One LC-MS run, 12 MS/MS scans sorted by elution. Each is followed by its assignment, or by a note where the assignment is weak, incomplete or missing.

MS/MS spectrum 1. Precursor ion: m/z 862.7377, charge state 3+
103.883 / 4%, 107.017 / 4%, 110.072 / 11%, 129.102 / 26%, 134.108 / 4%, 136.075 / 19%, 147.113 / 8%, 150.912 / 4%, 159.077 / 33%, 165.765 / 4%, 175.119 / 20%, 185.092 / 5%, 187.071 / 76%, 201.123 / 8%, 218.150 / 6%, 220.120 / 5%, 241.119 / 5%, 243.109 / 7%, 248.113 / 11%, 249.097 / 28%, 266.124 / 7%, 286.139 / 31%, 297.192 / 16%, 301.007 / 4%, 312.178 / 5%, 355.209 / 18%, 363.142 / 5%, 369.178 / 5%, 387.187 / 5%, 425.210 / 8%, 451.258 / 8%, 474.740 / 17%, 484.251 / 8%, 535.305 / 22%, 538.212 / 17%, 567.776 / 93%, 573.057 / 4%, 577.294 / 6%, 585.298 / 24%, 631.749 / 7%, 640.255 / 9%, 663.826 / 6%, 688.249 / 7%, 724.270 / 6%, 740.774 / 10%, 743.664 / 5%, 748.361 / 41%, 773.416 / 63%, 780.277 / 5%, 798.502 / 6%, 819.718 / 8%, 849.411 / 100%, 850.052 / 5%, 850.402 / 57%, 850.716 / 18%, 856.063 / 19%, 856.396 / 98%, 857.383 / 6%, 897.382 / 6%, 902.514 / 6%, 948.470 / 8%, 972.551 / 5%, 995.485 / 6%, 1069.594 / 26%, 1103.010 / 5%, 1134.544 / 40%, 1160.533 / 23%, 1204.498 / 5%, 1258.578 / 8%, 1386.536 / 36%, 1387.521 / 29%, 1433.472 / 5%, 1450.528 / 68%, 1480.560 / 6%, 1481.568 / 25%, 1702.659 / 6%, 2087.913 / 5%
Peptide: QHNESSHNFESMSPAKPVQHHR selected as M+2 (fair) or QHN[+0.9840]ESSHNFESMSPAKPVQHHR selected as M+1 (speculative)
Either deamidation, or the instrument picked a heavier isotope.
Measured neutral mass: 2585.191 Da (M+2 peak)
Fragment assignments under the best match:
H immonium	110.072
y1	175.119
b2-H2O	248.113
b2-NH3	249.097
b2	266.124
int. PAK	297.192
y2	312.178
b3-NH3	363.142
y7^2+	451.258
y9^2+	535.305
y4	577.294
b11-H2O^2+	640.255
y6	773.416
prec-H2O^3+	856.063
prec-NH3^3+	856.396
b16-H2O^2+	897.382
y8	972.551
y9	1069.594
y19^2+	1103.010

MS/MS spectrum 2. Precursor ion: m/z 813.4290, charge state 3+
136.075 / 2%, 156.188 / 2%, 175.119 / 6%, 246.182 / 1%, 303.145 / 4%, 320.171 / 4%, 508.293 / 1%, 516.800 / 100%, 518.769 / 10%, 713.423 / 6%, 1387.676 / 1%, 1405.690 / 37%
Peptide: none found
Measured neutral mass: 2437.265 Da

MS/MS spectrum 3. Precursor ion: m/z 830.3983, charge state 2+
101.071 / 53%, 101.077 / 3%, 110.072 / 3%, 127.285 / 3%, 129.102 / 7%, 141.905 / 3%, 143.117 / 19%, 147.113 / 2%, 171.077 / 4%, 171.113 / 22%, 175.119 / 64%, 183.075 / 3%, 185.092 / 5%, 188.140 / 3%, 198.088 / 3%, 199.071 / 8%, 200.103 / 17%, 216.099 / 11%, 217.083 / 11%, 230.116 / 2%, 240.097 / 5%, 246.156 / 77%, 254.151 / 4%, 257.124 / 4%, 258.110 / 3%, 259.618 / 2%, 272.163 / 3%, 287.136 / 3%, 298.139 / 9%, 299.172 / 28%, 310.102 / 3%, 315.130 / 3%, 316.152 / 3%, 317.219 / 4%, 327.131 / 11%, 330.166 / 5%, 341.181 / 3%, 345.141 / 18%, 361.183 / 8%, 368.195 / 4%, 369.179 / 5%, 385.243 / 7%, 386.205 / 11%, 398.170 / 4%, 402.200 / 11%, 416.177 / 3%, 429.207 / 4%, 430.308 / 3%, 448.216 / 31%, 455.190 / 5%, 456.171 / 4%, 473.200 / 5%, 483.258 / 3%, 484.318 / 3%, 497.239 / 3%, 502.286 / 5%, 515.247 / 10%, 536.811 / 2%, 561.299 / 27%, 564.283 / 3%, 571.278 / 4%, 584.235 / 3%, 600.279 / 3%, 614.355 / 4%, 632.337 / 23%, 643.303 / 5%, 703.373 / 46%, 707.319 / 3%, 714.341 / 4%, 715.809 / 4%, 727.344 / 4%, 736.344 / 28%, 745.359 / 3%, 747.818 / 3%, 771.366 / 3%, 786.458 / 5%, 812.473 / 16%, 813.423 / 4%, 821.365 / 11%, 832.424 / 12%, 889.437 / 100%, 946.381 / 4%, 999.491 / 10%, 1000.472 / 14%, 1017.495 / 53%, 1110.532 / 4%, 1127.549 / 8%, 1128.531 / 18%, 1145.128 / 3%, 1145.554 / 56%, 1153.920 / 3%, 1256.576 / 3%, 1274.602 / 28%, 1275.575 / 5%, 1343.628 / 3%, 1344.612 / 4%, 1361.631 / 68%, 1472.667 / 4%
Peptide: VAQSEQQGEAALSDAR (firm)
Theoretical neutral mass: 1658.7860 Da
Measured neutral mass: 1658.782 Da
Peptide ends: one end was not made by the enzyme
Fragment assignments:
Q immonium	101.071
a2	143.117
b2	171.113
y1	175.119
int. QS-H2O	198.088
int. SE-H2O	199.071
int. AQ	200.103
int. QS	216.099
int. SE	217.083
int. EQ-CO	230.116
int. EQ-H2O	240.097
y2	246.156
int. ALS-H2O	254.151
int. QQ	257.124
int. EQ	258.110
int. ALS	272.163
int. AQS	287.136
int. LSD-H2O	298.139
b3	299.172
int. QGE	315.130
int. LSD	316.152
int. QSE-H2O	327.131
int. QSE	345.141
y3	361.183
b4-H2O	368.195
b4-NH3	369.179
b4	386.205
int. AQSE	416.177
y4	448.216
int. QSEQ	473.200
b5-H2O	497.239
b5	515.247
y5	561.299
y6	632.337
b6	643.303
y7	703.373
y14-H2O^2+	736.344
b7	771.366
y8	832.424
y9	889.437
y10-H2O	999.491
y10-NH3	1000.472
y10	1017.495
y11-H2O	1127.549
y11-NH3	1128.531
y11	1145.554
y12-H2O	1256.576
y12	1274.602
y13-H2O	1343.628
y13-NH3	1344.612
y13	1361.631
y14-NH3	1472.667

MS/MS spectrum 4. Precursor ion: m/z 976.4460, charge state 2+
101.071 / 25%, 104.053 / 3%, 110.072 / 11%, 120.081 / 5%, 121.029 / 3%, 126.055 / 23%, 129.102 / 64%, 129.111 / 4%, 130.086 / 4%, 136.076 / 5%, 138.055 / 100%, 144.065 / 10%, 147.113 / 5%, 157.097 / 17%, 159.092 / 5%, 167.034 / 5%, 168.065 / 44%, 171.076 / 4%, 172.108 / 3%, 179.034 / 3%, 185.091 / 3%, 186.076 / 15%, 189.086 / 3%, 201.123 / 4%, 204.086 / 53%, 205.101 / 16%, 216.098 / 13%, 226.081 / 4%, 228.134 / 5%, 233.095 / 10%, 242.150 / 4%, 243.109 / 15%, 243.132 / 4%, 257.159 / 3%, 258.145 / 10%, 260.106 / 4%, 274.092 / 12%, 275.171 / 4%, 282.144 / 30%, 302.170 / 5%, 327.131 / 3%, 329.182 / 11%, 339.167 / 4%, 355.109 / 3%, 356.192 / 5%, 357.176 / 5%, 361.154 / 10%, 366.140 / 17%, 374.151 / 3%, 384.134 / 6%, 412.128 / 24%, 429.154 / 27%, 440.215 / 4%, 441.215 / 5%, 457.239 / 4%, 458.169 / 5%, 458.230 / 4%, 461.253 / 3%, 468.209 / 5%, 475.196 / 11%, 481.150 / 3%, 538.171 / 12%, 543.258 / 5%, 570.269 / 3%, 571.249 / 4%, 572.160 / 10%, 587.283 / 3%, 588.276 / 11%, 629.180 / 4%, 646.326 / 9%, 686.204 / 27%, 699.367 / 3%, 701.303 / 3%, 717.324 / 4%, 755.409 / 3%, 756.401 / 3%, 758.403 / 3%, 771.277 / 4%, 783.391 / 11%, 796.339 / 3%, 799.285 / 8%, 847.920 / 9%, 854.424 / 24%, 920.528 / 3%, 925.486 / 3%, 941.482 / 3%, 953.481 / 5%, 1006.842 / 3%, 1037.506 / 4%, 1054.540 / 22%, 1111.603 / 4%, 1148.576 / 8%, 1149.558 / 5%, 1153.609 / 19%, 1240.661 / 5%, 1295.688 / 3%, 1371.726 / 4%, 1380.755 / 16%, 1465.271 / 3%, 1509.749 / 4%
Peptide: C[+39.9949]GGPGC[+57.0215]GGLVTVAHNAWQK (fair)
Measured neutral mass: 1950.877 Da
Fragment assignments:
Q immonium	101.071
H immonium	110.072
y1-H2O	129.102
y1-NH3	130.086
y1	147.113
W immonium	159.092
int. GGL	228.134
y2-H2O	257.159
y2-NH3	258.145
y2	275.171
b4	355.109
a5	384.134
b5	412.128
int. PGC[+57.0215]GG	429.154
y3	461.253
b6	572.160
b7	629.180
y5	646.326
b8	686.204
y6	783.391
b9	799.285
y16^2+	847.920
y7	854.424
y8	953.481
y9-NH3	1037.506
y9	1054.540
y10	1153.609
y13	1380.755

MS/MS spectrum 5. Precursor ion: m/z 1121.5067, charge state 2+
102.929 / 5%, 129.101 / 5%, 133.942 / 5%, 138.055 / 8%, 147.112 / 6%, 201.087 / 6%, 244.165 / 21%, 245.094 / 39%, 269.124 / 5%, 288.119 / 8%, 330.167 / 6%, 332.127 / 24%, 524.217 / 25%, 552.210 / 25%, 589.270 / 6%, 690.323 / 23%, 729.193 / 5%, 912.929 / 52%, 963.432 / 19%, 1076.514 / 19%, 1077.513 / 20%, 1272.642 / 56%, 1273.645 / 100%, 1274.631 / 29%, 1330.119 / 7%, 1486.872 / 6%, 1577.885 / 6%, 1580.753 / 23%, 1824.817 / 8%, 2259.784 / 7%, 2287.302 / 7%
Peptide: ESAEPM[+15.9949]SGYPVIC[+57.0215]ITAC[+57.0215]NPK selected as M+2 (fair) or ESAEP[+15.9949]MSGYPVIC[+57.0215]ITAC[+57.0215]NPK selected as M+2 (speculative)
Positional isomers that this scan does not fully resolve.
Measured neutral mass: 2240.999 Da (M+2 peak)
Fragment assignments under the best match:
y1-H2O	129.101
y1	147.112
y2	244.165
b3	288.119
int. PM[+15.9949]S	332.127
int. PM[+15.9949]SGY	552.210
y5	589.270
y6	690.323
y8	963.432
y9	1076.514
y9 13C	1077.513
y11	1272.642
y11 13C	1273.645

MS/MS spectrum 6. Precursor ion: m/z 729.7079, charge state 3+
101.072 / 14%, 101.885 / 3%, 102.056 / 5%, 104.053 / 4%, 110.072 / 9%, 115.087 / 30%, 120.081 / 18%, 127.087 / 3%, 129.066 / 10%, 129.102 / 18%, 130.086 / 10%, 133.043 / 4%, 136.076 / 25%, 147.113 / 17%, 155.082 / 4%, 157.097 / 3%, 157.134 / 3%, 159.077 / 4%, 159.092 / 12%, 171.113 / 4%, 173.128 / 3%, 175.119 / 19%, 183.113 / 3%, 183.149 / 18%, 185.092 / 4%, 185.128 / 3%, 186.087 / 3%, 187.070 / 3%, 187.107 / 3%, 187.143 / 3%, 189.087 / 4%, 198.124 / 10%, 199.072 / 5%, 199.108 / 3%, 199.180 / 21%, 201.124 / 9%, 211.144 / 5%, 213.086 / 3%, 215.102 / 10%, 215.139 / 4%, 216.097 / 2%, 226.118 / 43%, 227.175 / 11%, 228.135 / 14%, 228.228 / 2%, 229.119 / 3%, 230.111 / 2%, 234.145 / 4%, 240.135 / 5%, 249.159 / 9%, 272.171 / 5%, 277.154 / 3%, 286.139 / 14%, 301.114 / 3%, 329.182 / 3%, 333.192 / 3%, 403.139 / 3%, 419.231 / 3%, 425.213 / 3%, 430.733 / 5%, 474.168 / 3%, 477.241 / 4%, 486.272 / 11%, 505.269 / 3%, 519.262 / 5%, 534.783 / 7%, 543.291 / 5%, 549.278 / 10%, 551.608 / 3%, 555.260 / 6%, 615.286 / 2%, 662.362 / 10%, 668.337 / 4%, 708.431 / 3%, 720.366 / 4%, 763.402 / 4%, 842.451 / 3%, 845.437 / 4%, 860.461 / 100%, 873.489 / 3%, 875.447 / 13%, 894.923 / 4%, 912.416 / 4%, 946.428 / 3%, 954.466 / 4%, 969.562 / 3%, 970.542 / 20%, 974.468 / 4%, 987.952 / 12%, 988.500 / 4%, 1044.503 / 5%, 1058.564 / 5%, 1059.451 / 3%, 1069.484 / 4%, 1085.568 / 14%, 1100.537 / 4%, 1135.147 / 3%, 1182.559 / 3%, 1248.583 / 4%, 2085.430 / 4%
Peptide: IILNC[+57.0215]QATGEPQPTITWSR selected as M+2 (good)
Theoretical neutral mass: 2184.0997 Da
Measured neutral mass: 2186.102 Da (M+2 peak)
Fragment assignments:
Q immonium	101.072
E immonium	102.056
C(cam) immonium	133.043
W immonium	159.092
y1	175.119
a2	199.180
b2	227.175
int. ATG	230.111
int. NC[+57.0215]Q	403.139
y7^2+	430.733
y9-NH3^2+	534.783
y9^2+	543.291
y4	549.278
y5	662.362
y6	763.402
y7-H2O	842.451
y7	860.461
b9-NH3	954.466
y9	1085.568
b10	1100.537

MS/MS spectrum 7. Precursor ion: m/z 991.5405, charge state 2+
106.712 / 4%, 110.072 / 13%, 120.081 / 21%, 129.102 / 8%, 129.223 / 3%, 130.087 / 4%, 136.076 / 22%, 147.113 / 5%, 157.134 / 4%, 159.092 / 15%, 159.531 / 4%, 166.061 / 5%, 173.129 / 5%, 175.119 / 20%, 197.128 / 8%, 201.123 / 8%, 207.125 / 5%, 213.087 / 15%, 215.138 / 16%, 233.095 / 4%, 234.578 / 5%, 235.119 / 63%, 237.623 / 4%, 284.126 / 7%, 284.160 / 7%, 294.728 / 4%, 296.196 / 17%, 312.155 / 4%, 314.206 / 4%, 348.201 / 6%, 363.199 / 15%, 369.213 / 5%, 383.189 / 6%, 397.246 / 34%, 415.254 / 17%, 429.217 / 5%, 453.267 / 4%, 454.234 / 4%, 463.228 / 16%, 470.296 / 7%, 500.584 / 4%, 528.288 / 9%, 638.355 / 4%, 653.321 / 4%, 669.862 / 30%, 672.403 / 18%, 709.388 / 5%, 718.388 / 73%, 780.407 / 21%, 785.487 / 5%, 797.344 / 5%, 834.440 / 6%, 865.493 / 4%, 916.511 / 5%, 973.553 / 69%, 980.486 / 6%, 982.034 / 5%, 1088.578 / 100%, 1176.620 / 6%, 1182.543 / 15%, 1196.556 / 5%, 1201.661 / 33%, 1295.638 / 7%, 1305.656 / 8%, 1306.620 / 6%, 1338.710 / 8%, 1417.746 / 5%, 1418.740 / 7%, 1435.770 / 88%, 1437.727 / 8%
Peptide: LTVTMPHIDGMLPVISTR selected as M+1 (firm)
Theoretical neutral mass: 1980.0536 Da
Measured neutral mass: 1981.066 Da (M+1 peak)
Fragment assignments:
H immonium	110.072
int. TV-CO	173.129
y1	175.119
b2-H2O	197.128
int. TV	201.123
int. PH-CO	207.125
b2	215.138
int. TM	233.095
int. PH	235.119
b3-H2O	296.196
b3	314.206
int. PHI	348.201
y3	363.199
b4-H2O	397.246
b4	415.254
int. VTMP	429.217
int. PHID	463.228
b5-H2O	528.288
y12^2+	669.862
y6	672.403
y13-H2O^2+	709.388
y13^2+	718.388
b7	780.407
y7	785.487
y15^2+	834.440
y9	973.553
prec-H2O^2+	982.034
y10	1088.578
y11	1201.661
y12	1338.710
y13-H2O	1417.746
y13-NH3	1418.740
y13	1435.770

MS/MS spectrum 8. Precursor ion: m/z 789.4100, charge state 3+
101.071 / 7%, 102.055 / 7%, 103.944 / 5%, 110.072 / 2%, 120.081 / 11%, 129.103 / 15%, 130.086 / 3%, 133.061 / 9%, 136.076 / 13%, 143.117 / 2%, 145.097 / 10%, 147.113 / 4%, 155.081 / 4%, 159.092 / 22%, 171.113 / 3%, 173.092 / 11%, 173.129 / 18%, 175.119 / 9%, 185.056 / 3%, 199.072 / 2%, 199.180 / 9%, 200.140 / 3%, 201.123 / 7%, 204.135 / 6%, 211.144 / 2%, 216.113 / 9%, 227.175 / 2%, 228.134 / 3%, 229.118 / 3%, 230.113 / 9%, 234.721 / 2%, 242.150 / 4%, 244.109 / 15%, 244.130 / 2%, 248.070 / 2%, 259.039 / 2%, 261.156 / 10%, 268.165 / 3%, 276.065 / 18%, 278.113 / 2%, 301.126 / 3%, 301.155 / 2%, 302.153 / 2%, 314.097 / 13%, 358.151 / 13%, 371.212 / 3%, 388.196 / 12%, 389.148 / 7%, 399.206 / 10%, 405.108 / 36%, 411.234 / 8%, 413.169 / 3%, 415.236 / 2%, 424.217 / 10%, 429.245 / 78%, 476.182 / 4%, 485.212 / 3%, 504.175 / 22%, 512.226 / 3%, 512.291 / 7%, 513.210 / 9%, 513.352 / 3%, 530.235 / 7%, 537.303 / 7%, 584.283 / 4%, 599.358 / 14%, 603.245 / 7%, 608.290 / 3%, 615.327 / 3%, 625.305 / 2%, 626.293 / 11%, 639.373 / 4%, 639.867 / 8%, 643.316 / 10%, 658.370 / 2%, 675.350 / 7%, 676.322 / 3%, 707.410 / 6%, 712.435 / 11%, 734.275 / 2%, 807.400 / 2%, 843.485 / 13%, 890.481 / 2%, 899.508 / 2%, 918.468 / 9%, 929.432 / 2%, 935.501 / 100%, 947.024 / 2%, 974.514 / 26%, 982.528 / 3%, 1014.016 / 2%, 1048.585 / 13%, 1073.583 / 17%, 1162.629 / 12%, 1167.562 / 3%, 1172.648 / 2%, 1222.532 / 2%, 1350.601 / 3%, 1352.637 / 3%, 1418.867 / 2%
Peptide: none found
Measured neutral mass: 2365.208 Da

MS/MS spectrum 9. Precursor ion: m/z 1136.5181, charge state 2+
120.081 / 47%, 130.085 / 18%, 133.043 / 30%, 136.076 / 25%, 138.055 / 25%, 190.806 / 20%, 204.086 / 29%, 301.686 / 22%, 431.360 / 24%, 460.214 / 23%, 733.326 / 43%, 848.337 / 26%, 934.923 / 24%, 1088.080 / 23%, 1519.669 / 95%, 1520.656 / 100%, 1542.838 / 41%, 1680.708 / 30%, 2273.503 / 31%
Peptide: none found
Measured neutral mass: 2271.022 Da

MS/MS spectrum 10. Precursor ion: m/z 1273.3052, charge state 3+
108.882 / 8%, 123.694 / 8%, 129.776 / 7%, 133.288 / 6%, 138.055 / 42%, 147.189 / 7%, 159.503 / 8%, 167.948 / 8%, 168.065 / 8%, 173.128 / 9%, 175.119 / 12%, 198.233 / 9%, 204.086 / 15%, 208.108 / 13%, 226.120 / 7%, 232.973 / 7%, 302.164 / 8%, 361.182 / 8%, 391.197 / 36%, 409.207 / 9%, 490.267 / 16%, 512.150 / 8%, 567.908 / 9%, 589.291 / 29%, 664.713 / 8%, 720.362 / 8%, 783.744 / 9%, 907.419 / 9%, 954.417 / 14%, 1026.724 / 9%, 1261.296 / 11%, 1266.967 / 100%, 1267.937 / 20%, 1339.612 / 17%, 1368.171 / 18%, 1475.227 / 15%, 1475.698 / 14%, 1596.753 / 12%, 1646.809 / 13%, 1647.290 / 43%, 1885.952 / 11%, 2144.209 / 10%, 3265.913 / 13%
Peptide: QPVTVTELVDSGILRPSTVNELESGQISYDEVGER selected as M+1 (tentative)
Measured neutral mass: 3816.894 Da (M+1 peak)
Fragment assignments:
y1	175.119
b2-H2O	208.108
b2	226.120
y3	361.182
b4-NH3	409.207
y5	589.291
y8	954.417
prec-H2O^3+	1266.967
y12	1339.612
y25^2+	1368.171
y27^2+	1475.227
y30^2+	1646.809

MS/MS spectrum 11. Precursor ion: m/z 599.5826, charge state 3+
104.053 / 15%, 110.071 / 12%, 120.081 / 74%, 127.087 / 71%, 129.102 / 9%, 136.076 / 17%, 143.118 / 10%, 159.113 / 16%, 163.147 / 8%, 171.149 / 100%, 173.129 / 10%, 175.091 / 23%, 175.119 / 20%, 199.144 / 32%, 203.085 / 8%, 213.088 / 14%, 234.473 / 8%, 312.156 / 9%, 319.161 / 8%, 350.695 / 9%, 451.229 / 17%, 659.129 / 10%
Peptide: KKDEDEDDNDDGC[+57.0215]LK selected as M+1 (speculative)
Measured neutral mass: 1795.726 Da (M+1 peak)
Fragment assignments:
b2^2+	129.102

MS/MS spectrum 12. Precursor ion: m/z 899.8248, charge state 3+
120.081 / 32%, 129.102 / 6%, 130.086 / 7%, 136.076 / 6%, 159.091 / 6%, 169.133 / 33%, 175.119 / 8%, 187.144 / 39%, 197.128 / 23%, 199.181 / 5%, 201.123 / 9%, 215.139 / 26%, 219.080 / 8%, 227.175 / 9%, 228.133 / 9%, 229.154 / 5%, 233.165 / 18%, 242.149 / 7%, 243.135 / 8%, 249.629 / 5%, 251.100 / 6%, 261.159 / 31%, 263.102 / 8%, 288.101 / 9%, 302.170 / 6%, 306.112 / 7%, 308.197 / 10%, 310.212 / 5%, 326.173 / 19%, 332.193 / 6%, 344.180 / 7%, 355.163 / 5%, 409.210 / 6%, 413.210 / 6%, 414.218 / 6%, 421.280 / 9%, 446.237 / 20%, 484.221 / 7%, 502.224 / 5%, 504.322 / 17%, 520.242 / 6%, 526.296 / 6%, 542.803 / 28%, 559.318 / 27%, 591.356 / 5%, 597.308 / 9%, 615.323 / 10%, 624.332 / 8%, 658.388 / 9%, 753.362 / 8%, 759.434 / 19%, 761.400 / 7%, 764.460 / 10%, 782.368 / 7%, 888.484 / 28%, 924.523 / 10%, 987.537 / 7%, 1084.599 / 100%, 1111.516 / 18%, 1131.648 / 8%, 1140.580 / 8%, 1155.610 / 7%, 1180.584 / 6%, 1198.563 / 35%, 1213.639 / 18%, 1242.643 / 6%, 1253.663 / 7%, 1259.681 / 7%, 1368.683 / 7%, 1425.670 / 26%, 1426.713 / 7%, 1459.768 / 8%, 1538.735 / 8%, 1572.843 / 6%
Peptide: SMSLTLQSPPIITLEPVETVINAGGK selected as M+2 (firm)
Theoretical neutral mass: 2694.4514 Da
Measured neutral mass: 2696.453 Da (M+2 peak)
Fragment assignments:
y1-H2O	129.102
y1-NH3	130.086
b2	219.080
y3	261.159
b3-H2O	288.101
int. SLT	302.170
b3	306.112
int. PPI	308.197
int. EPV	326.173
y4	332.193
int. TLE	344.180
int. PPII	421.280
y5	446.237
b5	520.242
y11^2+	542.803
y6	559.318
b6-H2O	615.323
y7	658.388
y8	759.434
y9	888.484
y18^2+	924.523
y10	987.537
y11	1084.599
b11	1155.610
y12	1213.639

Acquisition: Source organism: Homo sapiens. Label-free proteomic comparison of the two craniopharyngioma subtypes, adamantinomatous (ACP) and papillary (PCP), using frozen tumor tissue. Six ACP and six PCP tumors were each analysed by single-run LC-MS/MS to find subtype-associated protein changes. Frozen tumor tissue digested with trypsin; label-free nanoLC-MS/MS on Ultimate 3000 RSLC with EASY-Spray C18 50 cm column coupled to Q Exactive Plus, data-dependent top-15 HCD acquisition. Sample conditions: material: tumor tissue; clinical group: adamantinomatous craniopharyngioma. The sample was digested using trypsin. Spectra were acquired by HCD fragmentation; the instrument was Q Exactive Plus.